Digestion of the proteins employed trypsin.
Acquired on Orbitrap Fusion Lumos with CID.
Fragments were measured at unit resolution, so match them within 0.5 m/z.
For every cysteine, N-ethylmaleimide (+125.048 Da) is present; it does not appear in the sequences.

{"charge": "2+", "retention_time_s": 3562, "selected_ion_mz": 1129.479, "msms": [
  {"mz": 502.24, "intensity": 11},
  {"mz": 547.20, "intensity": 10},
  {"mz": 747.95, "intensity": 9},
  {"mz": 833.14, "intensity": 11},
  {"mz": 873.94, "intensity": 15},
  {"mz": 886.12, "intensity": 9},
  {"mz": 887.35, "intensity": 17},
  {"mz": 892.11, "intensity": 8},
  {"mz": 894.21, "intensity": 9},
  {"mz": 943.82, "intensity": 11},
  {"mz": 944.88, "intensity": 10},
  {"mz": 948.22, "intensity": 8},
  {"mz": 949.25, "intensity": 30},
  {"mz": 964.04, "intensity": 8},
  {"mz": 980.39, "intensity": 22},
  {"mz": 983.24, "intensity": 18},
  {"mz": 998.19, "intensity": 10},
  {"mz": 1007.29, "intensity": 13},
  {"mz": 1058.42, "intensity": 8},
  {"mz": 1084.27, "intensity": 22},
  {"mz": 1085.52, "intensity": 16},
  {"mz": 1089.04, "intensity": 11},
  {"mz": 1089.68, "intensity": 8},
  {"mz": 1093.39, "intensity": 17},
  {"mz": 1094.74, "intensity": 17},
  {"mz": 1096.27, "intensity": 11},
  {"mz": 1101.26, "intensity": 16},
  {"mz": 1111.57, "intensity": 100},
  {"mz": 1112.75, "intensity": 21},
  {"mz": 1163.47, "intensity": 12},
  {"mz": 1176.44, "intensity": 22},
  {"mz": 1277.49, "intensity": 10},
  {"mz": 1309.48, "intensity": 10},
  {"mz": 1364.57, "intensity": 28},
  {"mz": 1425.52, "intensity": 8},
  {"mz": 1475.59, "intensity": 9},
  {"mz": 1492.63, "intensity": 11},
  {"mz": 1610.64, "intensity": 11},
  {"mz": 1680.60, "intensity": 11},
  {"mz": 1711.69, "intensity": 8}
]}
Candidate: YDTMHGQFDGTIEADVEN[Deamidated]SK
Reliability: likely, 65%
Measured neutral mass: 2256.943 Da
Assignments:
m/z 980.39: b8
m/z 1163.47: y11
m/z 1610.64: y15
m/z 833.14: b7
m/z 1425.52: y13
m/z 1089.68: y10-NH3
m/z 892.11: y8